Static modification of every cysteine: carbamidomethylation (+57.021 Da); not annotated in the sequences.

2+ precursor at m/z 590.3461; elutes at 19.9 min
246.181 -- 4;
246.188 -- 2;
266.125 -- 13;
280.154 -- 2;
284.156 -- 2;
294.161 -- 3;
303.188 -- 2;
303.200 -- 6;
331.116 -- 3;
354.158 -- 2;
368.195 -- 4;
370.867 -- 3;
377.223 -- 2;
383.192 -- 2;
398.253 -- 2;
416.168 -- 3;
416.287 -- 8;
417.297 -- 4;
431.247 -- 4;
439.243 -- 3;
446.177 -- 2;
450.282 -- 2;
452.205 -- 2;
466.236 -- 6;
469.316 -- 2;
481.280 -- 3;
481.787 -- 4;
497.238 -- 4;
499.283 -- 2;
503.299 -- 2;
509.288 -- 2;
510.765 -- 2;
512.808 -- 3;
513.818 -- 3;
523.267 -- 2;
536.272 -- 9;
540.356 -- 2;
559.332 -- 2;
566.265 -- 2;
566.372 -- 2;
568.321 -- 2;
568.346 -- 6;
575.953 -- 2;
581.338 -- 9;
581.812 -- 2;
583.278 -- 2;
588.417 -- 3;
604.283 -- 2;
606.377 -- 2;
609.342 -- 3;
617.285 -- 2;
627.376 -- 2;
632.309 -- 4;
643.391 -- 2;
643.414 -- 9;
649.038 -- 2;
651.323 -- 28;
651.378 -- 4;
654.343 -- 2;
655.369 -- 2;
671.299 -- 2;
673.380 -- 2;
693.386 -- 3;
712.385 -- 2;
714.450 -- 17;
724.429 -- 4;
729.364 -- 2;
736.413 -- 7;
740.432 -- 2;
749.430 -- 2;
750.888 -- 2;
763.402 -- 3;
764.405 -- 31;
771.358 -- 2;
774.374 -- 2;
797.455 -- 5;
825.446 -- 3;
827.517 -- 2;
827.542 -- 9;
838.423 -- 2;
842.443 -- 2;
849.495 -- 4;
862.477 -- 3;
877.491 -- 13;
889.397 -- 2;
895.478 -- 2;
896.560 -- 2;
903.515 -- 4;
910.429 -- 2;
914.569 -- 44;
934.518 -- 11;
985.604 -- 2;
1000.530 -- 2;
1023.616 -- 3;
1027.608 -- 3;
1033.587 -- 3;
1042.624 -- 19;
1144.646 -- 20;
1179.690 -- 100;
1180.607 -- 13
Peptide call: HQSLAGGIIGVK, probability 0.99
Modified residues: none; Calculated monoisotopic mass: 1178.6772 Da; Error: +0.4 ppm; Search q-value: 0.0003; Peptide ends: one end was not made by the enzyme
Peak labels:
* 1179.690 = precursor+
* 914.569 = y10+
* 764.405 = b8+
* 651.323 = b7+
* 1042.624 = y11+
* 714.450 = y8+
* 266.125 = b2+
* 877.491 = b9+
* 934.518 = b10+
* 827.542 = y9+
* 581.338 = precursor-H2O++
* 643.414 = y7+
* 416.287 = y4+
* 736.413 = a8+
* 303.200 = y3+
* 466.236 = b4+
* 849.495 = a9+
* 246.181 = y2+
* 1033.587 = b11+
* 439.243 = b9++
* 512.808 = y11-H2O++
* 896.560 = y10-H2O+

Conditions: Sample from Mus musculus. Proteins interacting with YBX1 were immunoprecipitated from total lysate of mouse bone marrow myeloma cells using a YBX1 antibody and identified by mass spectrometry. Experimental condition: material: bone marrow myeloma cells; treatment: immunoprecipitation with anti-YBX1 antibody; extract: YBX1 immunoprecipitate, in-gel trypsin digest. Protease: trypsin. Spectra were recorded on Q Exactive HF using CID fragmentation.